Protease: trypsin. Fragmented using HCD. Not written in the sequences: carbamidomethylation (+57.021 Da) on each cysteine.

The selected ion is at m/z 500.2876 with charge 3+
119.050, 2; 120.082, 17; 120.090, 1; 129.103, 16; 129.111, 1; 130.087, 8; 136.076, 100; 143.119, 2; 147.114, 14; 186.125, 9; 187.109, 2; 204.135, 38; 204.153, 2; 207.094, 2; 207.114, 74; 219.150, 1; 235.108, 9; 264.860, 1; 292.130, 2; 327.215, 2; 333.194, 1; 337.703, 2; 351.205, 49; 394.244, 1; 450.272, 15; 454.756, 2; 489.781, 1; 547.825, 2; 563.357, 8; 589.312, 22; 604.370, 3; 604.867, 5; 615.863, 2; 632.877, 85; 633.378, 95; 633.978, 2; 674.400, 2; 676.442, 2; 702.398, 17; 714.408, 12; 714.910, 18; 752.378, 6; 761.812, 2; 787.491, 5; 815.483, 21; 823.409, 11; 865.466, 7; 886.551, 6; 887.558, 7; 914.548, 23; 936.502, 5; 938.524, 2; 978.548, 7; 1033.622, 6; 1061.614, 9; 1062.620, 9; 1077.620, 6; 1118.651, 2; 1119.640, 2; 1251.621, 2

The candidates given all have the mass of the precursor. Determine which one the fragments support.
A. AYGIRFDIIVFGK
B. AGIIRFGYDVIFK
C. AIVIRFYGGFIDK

AYGIRFDIIVFGK, listed as A. A count of matched b and y ions gives 14 for A, 3 for B and 2 for C.

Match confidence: 99%
Explained peaks: 147.114 is y1, 204.135 is y2, 351.205 is y3, 450.272 is y4, 563.357 is y5, 676.442 is y6, 547.825 is y9^2, 604.370 is y10^2, 632.877 is y11^2, 714.408 is y12^2, 235.108 is b2, 292.130 is b3, 823.409 is b7, 936.502 is b8, 129.103 is y1-H2O, 130.087 is y1-NH3, 186.125 is y2-H2O, 187.109 is y2-NH3, 333.194 is y3-H2O, 1077.620 is y9-NH3, 207.114 is a2, 327.215 is internal-GIR, 120.082 is Imm-F, 136.076 is Imm-Y, 633.378 is y11^2 M+1, 714.910 is y12^2 M+1